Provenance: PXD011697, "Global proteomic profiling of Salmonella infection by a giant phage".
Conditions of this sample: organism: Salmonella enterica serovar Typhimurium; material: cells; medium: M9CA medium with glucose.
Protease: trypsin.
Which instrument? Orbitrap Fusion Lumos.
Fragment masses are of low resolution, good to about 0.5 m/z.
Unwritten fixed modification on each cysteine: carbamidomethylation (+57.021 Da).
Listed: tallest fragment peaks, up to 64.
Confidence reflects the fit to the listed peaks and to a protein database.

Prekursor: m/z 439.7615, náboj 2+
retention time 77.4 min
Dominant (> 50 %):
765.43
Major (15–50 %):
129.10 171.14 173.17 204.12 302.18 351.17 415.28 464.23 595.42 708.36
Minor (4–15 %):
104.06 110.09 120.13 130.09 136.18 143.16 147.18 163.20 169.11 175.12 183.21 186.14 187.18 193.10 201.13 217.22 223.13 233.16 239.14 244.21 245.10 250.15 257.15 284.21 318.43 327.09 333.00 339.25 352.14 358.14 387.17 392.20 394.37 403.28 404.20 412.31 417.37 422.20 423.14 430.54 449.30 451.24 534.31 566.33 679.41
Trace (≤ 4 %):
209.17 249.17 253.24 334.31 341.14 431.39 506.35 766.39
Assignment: IGLMLFGK [0.99]
Monoisotopic mass: 877.5095 Da; Precursor error: -1.2 ppm; Matched intensity: 54%; Backbone bonds with an ion: 7 of 7; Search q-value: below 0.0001; Precursor neutral mass: 877.508 Da
Fragment assignments: 104.06 (Imm-M) | 120.13 (Imm-F) | 129.10 (y1-H2O) | 143.16 (a2) | 147.18 (y1) | 171.14 (b2) | 186.14 (y2-H2O) | 204.12 (y2) | 284.21 (b3) | 351.17 (y3) | 352.14 (y3 isotope) | 415.28 (b4) | 464.23 (y4) | 595.42 (y5) | 708.36 (y6) | 765.43 (y7) | 766.39 (y7 isotope)